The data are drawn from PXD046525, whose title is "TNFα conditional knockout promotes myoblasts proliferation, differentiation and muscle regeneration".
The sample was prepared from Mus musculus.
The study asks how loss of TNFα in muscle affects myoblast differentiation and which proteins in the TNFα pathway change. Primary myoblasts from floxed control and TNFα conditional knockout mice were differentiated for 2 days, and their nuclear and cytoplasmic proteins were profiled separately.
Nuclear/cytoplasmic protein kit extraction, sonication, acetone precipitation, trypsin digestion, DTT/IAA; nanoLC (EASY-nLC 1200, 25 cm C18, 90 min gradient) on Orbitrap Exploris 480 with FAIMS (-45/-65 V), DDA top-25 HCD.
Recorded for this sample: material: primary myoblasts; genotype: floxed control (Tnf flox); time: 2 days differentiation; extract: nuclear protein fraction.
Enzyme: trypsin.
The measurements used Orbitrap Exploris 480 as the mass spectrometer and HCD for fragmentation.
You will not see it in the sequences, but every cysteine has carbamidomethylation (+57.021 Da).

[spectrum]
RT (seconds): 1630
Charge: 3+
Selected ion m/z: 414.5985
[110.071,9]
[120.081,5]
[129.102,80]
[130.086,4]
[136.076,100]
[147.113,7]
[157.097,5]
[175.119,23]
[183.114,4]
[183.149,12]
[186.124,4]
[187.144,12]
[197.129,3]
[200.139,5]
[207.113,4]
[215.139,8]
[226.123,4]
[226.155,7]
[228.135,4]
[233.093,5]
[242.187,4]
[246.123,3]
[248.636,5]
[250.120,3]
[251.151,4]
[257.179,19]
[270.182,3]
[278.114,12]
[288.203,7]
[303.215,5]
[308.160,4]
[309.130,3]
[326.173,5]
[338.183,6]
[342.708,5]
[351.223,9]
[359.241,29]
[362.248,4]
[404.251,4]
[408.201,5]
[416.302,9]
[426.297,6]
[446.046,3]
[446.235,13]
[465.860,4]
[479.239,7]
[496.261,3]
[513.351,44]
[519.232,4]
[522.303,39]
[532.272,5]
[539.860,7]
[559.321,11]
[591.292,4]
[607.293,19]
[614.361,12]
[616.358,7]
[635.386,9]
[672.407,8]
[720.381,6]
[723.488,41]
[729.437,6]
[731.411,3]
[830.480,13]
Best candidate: YNLKPIPLKR - very high, 99%
Modified residues: none | Molecular formula: C59H100N16O13 | Precursor mass error: +6.5 ppm | Intensity explained: 39% | Cleavages seen: 8 of 9 | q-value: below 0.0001 | Protein match: Serine/threonine-protein phosphatase 1 regulatory subunit 10 (Ppp1r10, Q80W00) | Protein positions: 236-245 | Species: Mus musculus | Precursor neutral mass: 1240.774 Da
Peaks accounted for:
175.119: y1
303.215: y2
416.302: y3
513.351: y4
257.179: y4++
723.488: y6
362.248: y6++
426.297: y7++
539.860: y9++
278.114: b2
729.437: b6
200.139: y3-NH3++
250.120: a2
136.076: imm(Y)
Likely co-fragmented peptide: GGGHVAQIYAIR, charge 3, m/z 414.56; its peaks: y2 288.203, b4 309.130, y3 359.241, b5 408.201, b6 479.239, y4 522.303, b7 607.293, y5 635.386, b8 720.381